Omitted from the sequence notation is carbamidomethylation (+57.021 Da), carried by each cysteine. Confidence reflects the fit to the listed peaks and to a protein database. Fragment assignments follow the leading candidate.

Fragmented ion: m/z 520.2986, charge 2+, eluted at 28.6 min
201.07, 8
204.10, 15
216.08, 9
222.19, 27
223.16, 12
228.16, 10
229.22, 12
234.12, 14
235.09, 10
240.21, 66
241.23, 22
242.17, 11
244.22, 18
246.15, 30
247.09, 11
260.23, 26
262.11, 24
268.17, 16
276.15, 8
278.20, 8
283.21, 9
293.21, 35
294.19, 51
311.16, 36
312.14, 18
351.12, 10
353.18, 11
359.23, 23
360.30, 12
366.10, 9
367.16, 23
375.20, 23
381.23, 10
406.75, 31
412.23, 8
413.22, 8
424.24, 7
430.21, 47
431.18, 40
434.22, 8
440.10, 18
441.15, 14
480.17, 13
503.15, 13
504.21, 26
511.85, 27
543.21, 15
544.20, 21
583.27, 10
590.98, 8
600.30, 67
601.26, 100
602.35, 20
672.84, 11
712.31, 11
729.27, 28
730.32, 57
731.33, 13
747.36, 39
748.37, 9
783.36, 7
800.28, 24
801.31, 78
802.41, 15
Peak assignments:
240.21: b2
246.15: y2
283.21: a3
293.21: b3-H2O
294.19: b3-NH3
311.16: b3
359.23: y3
412.23: a4 or y4-H2O
424.24: b9-H2O^2
430.21: y4
440.10: b4
480.17: b5-NH3
543.21: y5
583.27: y6-NH3
600.30: y6
729.27: y7
783.36: y8-NH3
800.28: y8
Leading candidate: (-17.03)-QKAEGLAIAR
Chance of being right: 99%
Mods: cyclisation to pyroglutamate on the N-terminus | Elemental formula: C45H78N14O14 | Theoretical neutral mass: 1038.5822 Da | Precursor mass error: +0.4 ppm | Bonds covered: 7 of 9 | Taxon: Bacillus subtilis | Observed mass: 1038.583 Da

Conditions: The origin of the sample is Bacillus subtilis subsp. subtilis NCIB 3610 = ATCC 6051 = DSM 10. Conditions of this sample: strain: NCIB 3610; material: pellicle biofilm cells; time: 28 h. Digestion: trypsin. Precursors were fragmented using HCD. Fragment masses are of low resolution, good to about 0.5 m/z.